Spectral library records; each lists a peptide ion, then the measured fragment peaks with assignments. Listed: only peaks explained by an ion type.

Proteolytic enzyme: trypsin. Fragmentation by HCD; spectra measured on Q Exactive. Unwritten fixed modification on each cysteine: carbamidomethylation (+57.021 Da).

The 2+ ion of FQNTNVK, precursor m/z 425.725
120.081 999 immonium F
129.102 76 y_1-H2O+
130.086 42 y_1-NH3+
147.113 79 y_1+
198.088 15 NT-H2O internal
216.097 123 NT internal
246.181 47 y_2+
259.107 52 b_2-NH3+
276.133 59 b_2+
330.140 40 NTN internal
343.188 45 y_6-H2O++
360.223 48 y_3+
429.210 29 NTNV internal
461.271 56 y_4+
557.305 21 y_5-H2O+
558.289 49 y_5-NH3+
575.314 199 y_5+
685.362 23 y_6-H2O+
686.346 169 y_6-NH3+
703.372 62 y_6+
Probability correct: 99%

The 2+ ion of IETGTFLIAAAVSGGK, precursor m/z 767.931
120.081 232 immonium F
129.102 203 y_1-H2O+
130.086 254 y_1-NH3+
147.113 401 y_1+
199.180 464 LI-CO internal
215.139 999 a_2+
227.175 186 LI internal
242.114 194 TGT-H2O internal
243.134 876 b_2+
260.124 167 TGT internal
261.157 337 y_3+
348.189 687 y_4+
401.202 116 b_4+
447.257 367 y_5+
518.295 288 y_6+
589.331 533 y_7+
631.310 178 b_6-H2O+
660.368 965 y_8+
773.452 818 y_9+
886.536 552 y_10+
1033.603 355 y_11+
1292.721 242 y_14+
Probability correct: 99%

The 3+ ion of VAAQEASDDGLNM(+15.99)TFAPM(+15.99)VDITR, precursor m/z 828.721
120.081 355 immonium F
143.081 85 AA internal
143.118 149 a_2+
171.112 410 b_2+
175.118 159 y_1+
197.128 71 IT-H2O internal
200.102 187 AQ internal
215.139 186 IT internal
242.150 147 b_3+
245.096 85 PM(+15.99) internal
258.107 64 QE internal
262.085 116 NM(+15.99) internal
271.138 65 AAQ internal
276.164 107 y_2+
329.145 101 AQE internal
370.210 86 b_4+
389.253 207 y_3+
392.220 69 y_7-CH4SO++
400.182 105 AAQE internal
424.221 533 y_7++
459.742 100 y_8++
482.220 51 b_5-NH3+
499.248 91 b_5+
504.274 134 y_4+
570.283 129 b_6+
603.341 102 y_5+
750.379 55 y_6+
783.434 999 y_7-CH4SO+
847.433 916 y_7+
854.473 384 y_8-CH4SO+
918.472 491 y_8+
944.393 113 b_10+
1001.541 208 y_9-CH4SO+
1057.468 62 b_11+
1065.535 272 y_9+
1102.585 192 y_10-CH4SO+
1166.578 124 y_10+
Probability correct: 99%

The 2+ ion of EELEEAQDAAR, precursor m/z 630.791
112.087 51 immonium R-NH3
157.109 44 y_1-H2O+
158.092 95 y_1-NH3+
175.118 999 y_1+
215.140 99 EL-CO internal
231.097 194 a_2+
241.081 150 b_2-H2O+
243.134 201 EL internal
246.156 64 y_2+
259.092 235 b_2+
317.194 148 y_3+
354.168 91 b_3-H2O+
372.178 66 b_3+
432.221 113 y_4+
542.274 44 y_5-H2O+
560.281 96 y_5+
614.292 42 y_6-NH3+
742.351 49 y_7-H2O+
760.354 331 y_7+
871.385 66 y_8-H2O+
889.399 256 y_8+
1002.486 164 y_9+
Probability correct: 99%

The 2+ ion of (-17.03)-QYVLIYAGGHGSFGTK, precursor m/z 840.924
110.071 129 immonium H
120.081 67 immonium F
129.102 115 y_1-H2O+
130.086 100 y_1-NH3+
136.075 110 immonium Y
147.113 164 y_1+
159.077 55 GT internal
185.165 62 VL-CO internal
199.180 121 LI-CO internal
213.160 56 VL internal
227.175 60 LI internal
305.182 64 y_3+
346.175 207 a_3+
374.170 999 b_3+
424.205 54 y_9++
452.247 64 y_4+
459.261 213 a_4+
459.722 70 y_10++
487.254 628 b_4+
539.283 55 y_5+
541.254 135 y_11++
596.304 236 y_6+
600.341 171 b_5+
733.355 91 y_7+
790.370 88 y_8+
847.406 356 y_9+
900.417 63 y_10-H2O+
918.440 448 y_10+
1063.482 128 y_11-H2O+
1081.503 639 y_11+
1176.584 46 y_12-H2O+
1194.588 204 y_12+
Probability correct: 99%

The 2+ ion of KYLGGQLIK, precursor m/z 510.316
129.102 999 y_1-H2O+
130.086 171 y_1-NH3+
136.076 201 immonium Y
147.112 263 y_1+
243.108 95 GGQ internal
249.160 38 YL-CO internal
260.197 90 y_2+
274.155 49 b_2-H2O+
275.139 63 b_2-NH3+
277.154 36 YL internal
292.165 63 b_2+
299.171 31 GQL internal
356.191 167 LGGQ internal
373.280 42 y_3+
387.237 36 b_3-H2O+
405.249 29 b_3+
501.805 39 precursor-NH3++
558.362 43 y_5+
615.386 230 y_6+
630.324 55 b_6-NH3+
647.353 105 b_6+
728.466 414 y_7+
760.429 104 b_7+
873.519 35 b_8+
891.527 322 y_8+
Probability correct: 99%